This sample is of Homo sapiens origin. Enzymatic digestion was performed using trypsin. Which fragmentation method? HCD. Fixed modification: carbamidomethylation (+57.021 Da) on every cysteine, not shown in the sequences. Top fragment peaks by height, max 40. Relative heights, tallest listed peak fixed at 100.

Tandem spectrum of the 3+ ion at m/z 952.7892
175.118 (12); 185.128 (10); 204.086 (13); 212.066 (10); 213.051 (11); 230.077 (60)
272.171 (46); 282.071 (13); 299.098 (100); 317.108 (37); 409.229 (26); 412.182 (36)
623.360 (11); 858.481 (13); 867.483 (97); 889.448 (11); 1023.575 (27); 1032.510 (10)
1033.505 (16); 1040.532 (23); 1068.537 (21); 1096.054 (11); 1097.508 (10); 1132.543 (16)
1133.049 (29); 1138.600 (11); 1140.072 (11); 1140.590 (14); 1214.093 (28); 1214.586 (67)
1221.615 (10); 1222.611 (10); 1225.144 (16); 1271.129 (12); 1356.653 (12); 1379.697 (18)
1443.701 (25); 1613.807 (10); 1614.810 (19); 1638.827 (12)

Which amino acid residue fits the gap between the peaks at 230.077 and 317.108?
Observed 87.031, residue mass 87.032, matched to serine (S).

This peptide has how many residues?
26 residues long.

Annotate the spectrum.
175.118 -> y1, 212.066 -> b2-18, 213.051 -> b2-17, 230.077 -> b2, 272.171 -> y2, 299.098 -> b3-18, 317.108 -> b3, 409.229 -> y3, 412.182 -> b4-18, 623.360 -> y5, 867.483 -> y7, 1023.575 -> y9, 1032.510 -> y19^2, 1132.543 -> y21^2, 1133.049 -> y21^2 M+1, 1138.600 -> y10, 1214.093 -> y22^2, 1214.586 -> y22^2 M+1, 1356.653 -> y12, 1379.697 -> y13-64, 1443.701 -> y13, 1613.807 -> y15

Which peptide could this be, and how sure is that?
  NDSIYEASSLYGISAM[+15.9949]DGVPFTLHPR (confidence 99%)

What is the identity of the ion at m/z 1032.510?
The ion y19^2 accounts for m/z 1032.510: the last 19 residues (SSLYGISAMDGVPFTLHPR), charge 2+.